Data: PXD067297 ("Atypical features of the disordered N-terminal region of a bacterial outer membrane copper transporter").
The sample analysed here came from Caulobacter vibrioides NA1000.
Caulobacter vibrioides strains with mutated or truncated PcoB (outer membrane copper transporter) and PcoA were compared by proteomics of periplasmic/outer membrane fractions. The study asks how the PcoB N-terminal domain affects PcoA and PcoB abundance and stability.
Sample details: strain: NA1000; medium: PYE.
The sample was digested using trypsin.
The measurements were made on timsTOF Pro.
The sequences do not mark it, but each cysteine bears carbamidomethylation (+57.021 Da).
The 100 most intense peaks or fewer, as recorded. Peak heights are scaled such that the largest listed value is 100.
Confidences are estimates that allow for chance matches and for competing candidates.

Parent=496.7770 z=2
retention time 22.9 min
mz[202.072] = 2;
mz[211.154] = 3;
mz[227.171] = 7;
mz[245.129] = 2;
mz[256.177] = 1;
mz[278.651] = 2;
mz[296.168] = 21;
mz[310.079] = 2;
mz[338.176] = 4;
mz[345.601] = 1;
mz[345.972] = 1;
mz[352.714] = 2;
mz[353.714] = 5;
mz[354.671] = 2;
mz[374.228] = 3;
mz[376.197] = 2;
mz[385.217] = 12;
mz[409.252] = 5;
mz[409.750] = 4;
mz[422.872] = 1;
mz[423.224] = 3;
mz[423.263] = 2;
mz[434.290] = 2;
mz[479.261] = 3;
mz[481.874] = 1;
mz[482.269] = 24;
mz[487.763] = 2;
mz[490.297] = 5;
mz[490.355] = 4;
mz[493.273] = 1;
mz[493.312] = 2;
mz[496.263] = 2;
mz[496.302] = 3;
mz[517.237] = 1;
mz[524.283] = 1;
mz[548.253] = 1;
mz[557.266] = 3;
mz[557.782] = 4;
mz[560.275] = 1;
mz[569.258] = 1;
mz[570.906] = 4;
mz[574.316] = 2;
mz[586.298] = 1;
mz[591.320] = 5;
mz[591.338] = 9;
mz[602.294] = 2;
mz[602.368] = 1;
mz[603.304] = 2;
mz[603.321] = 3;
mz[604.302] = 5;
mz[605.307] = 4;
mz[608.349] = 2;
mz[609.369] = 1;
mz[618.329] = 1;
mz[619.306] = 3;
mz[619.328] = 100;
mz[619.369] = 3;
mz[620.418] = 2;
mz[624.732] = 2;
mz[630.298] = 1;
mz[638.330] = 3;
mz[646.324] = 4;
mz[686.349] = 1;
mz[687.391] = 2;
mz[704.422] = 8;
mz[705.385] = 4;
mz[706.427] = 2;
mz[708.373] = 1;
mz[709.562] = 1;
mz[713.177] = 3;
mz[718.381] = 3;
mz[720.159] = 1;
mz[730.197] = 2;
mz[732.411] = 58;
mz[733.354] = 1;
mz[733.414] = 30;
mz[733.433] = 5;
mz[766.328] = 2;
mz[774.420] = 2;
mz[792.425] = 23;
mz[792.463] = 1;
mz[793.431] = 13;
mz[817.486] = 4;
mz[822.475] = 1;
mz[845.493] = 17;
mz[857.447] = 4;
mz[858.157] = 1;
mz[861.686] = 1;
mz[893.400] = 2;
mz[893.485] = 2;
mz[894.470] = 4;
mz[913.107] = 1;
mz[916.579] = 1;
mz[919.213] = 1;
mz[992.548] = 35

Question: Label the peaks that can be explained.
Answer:
374.228 y3 +LIE
256.177 b2 +RV
385.217 b3 +E
482.269 b4 +P
619.328 b5 +H
732.411 b6 +L
845.493 b7 +I
493.273 y4-H2O
602.294 b5-NH3
591.338 a5
704.422 a6
992.548 p
733.414 b6 isotope

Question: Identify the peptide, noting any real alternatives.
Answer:
1) RVEPHLIE - 95%

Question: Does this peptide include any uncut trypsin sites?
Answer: Yes, 1: after R1.

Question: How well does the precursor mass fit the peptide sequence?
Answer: Expected m/z 496.7798; deviation -5.7 ppm.

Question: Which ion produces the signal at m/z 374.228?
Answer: The annotation at m/z 374.228 is y3, which stands for the last 3 residues (LIE), charge 1+.

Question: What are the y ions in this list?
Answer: y3.